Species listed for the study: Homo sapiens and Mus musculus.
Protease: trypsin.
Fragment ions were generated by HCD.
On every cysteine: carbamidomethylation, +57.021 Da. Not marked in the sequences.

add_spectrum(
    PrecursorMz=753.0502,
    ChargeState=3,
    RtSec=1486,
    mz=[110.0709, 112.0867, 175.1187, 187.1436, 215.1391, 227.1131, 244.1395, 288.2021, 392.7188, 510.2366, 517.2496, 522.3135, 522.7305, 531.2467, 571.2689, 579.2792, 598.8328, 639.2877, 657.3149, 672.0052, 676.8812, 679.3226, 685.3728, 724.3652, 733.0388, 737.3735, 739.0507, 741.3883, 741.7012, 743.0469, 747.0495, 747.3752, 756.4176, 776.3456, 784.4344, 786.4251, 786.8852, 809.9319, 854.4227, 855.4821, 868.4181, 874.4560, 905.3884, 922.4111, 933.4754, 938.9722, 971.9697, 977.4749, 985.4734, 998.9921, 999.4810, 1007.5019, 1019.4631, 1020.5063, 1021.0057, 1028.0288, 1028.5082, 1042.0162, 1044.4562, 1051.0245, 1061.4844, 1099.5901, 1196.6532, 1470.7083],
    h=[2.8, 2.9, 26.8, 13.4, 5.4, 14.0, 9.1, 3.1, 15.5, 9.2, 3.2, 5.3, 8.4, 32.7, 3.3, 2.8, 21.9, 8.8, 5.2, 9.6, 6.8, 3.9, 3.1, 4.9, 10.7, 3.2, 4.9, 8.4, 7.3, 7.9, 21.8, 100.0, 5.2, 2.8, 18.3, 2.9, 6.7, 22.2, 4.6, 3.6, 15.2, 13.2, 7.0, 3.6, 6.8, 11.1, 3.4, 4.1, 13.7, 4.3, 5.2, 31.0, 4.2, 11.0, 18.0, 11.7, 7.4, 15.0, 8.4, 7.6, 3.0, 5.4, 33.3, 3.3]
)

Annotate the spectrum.
110.0709 → Imm-H
112.0867 → Imm-R-NH3
175.1187 → y1
227.1131 → b2-NH3
244.1395 → b2
288.2021 → y2
510.2366 → b4
522.3135 → y4
522.7305 → b8-NH3^2
531.2467 → b8^2
598.8328 → y10^2
639.2877 → b5
672.0052 → y16^3
676.8812 → y11^2
685.3728 → y5
747.0495 → precursor-H2O^3
747.3752 → precursor-NH3^3
756.4176 → y6
776.3456 → b6
786.8852 → b13^2
809.9319 → y13^2
855.4821 → y7
868.4181 → b14^2
874.4560 → y14^2
905.3884 → b7
938.9722 → y15^2
985.4734 → b16^2
998.9921 → y16-NH3^2
1007.5019 → y16^2
1042.0162 → b17^2
1044.4562 → b8-NH3
1061.4844 → b8
1196.6532 → y10

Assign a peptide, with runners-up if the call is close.
SRHEEHERPPFVAYPHLR - 99%